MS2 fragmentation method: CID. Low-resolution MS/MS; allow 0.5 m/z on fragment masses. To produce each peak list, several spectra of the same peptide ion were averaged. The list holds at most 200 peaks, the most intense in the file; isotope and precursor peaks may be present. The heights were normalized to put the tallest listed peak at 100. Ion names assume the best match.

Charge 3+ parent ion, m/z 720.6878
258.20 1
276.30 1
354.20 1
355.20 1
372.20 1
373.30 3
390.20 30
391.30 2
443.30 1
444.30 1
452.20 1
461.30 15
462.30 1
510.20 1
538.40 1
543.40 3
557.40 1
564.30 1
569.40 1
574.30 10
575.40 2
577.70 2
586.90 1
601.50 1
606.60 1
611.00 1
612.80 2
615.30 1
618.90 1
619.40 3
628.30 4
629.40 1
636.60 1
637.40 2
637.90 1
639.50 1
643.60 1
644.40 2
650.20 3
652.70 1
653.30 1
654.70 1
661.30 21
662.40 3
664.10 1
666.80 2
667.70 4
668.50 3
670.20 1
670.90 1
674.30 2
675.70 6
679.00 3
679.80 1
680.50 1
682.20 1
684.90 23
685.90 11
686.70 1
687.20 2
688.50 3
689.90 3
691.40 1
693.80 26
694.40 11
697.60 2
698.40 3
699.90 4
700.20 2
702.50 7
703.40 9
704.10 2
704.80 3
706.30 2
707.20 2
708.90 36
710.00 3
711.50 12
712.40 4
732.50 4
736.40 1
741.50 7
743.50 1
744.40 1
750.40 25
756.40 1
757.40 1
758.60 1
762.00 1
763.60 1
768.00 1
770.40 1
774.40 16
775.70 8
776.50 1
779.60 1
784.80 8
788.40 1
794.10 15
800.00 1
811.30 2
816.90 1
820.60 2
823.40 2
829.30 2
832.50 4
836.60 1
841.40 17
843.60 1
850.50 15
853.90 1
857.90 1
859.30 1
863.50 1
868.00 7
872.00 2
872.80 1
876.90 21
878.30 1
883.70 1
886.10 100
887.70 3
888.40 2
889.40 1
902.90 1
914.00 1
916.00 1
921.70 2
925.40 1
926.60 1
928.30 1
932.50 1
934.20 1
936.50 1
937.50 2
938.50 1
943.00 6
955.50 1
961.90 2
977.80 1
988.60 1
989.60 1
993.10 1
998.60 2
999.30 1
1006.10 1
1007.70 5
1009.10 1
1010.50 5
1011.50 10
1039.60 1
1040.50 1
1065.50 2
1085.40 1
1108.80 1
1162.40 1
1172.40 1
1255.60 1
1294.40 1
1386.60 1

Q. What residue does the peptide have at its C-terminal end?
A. The residue is lysine (K).

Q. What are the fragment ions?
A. 390.20 y3, 391.30 y3 M+1, 461.30 y4, 462.30 y4 M+1, 543.40 b10(2+), 574.30 y5, 575.40 y5 M+1, 628.30 b12-18(2+), 637.40 b12(2+), 661.30 y6, 662.40 y6 M+1, 684.90 b13-18(2+), 693.80 b13(2+), 750.40 b14(2+), 774.40 y7, 794.10 b15(2+), 841.40 b16-18(2+), 850.50 b16(2+), 876.90 b17-18(2+), 886.10 b17(2+), 943.00 b18(2+), 1007.70 b19(2+)

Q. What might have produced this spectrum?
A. HIALGDEM(+15.99)DSSTLISLANEK (firm)